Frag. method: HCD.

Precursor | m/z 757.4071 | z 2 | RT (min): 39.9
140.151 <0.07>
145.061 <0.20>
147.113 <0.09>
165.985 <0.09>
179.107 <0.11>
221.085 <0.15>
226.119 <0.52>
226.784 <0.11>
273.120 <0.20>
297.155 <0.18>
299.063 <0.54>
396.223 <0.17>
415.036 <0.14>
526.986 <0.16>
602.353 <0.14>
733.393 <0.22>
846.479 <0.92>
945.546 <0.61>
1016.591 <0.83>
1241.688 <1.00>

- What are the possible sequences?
  SGQPQAVIMTSGPLK
Chance of being right: 0.99
Close rivals: none

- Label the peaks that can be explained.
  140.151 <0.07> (unassigned)
145.061 <0.20> (b(2))
147.113 <0.09> (y(1))
165.985 <0.09> (unassigned)
179.107 <0.11> (unassigned)
221.085 <0.15> (unassigned)
226.119 <0.52> (internal QP)
226.784 <0.11> (unassigned)
273.120 <0.20> (b(3))
297.155 <0.18> (internal PQA)
299.063 <0.54> (unassigned)
396.223 <0.17> (internal PQAV)
415.036 <0.14> (unassigned)
526.986 <0.16> (unassigned)
602.353 <0.14> (y(6))
733.393 <0.22> (y(7))
846.479 <0.92> (y(8))
945.546 <0.61> (y(9))
1016.591 <0.83> (y(10))
1241.688 <1.00> (y(12))